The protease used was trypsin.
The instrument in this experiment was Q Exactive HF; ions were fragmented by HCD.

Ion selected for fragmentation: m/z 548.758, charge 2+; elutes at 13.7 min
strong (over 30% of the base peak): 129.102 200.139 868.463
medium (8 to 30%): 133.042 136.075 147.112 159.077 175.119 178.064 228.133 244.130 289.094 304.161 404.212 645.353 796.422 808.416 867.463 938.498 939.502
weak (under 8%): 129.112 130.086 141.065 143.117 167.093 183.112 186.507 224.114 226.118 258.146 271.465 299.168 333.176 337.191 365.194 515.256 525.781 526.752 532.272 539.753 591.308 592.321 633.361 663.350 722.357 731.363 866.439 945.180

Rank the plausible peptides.
- C[Carbamidomethyl]QYLQAE[Carbamidomethyl]K - 90%

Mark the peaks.
y1-H2O+ at 129.10; y1-NH3+ at 130.09; a1+ at 133.04; imm Y at 136.08; y1+ at 147.11; b2+ at 289.09; y2+ at 333.18; y3+ at 404.21; y4+ at 532.27; p-H2O++ at 539.75; y5+ at 645.35; y6+ at 808.42

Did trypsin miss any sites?
Zero missed sites.

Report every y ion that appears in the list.
y1, y2, y3, y4, y5 and y6.

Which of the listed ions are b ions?
b2.

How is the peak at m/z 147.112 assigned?
The signal at m/z 147.112 is annotated y1+: the last residue (K), charge 1+.